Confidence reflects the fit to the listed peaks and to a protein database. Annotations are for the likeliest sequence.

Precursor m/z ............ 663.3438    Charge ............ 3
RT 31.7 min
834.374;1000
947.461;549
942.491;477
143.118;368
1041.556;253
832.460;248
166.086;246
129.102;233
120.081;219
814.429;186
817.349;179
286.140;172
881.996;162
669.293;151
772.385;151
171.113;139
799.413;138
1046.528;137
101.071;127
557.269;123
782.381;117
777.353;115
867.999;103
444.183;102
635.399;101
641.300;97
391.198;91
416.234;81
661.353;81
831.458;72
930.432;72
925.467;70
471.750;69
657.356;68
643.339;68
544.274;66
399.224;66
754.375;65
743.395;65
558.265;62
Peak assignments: 166.086 (y1 +F); 391.198 (y3 +PQ); 777.353 (y6 +DRD); 834.374 (y7 +G); 947.461 (y8 +I); 1046.528 (y9 +V); 171.113 (b2 +GI); 286.140 (b3 +D); 399.224 (b4 +L); 743.395 (b7 +KSE); 814.429 (b8 +A); 942.491 (b9 +Q); 471.750 (b9^2); 1041.556 (b10 +V); 799.413 (b15^2); 817.349 (y7-NH3); 930.432 (y8-NH3); 925.467 (b9-NH3); 143.118 (a2); 444.183 (internal GDRD); 101.071 (Q immonium); 120.081 (F immonium)
Interpretation: GIDLKSEAQVIGDRDPQF
Conf.: 0.99
Modifications: none
Chemical formula: C86H138N24O30
Calculated mass: 1987.0011 Da
Precursor error: +4.3 ppm
Backbone bonds with an ion: 11 of 17
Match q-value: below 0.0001
Protein match: Multifunctional fusion protein (murB, B2UPW2)
Protein positions: 748-765
Measured neutral mass: 1987.010 Da
Order not fixed by the main ion series: G1-I2, K5-E7, D13-D15, P16-Q17

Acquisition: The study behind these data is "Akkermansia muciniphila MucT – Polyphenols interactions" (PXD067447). The sample material stems from Akkermansia muciniphila ATCC BAA-835. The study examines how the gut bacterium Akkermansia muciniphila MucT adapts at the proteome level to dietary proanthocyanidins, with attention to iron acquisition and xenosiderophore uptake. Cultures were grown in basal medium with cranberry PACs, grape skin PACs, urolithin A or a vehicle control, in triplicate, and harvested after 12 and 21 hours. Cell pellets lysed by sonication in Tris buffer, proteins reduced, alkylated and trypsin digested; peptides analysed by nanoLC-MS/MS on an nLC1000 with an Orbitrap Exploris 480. Digest: trypsin. Fragment spectra were generated by HCD and measured on Orbitrap Exploris 480.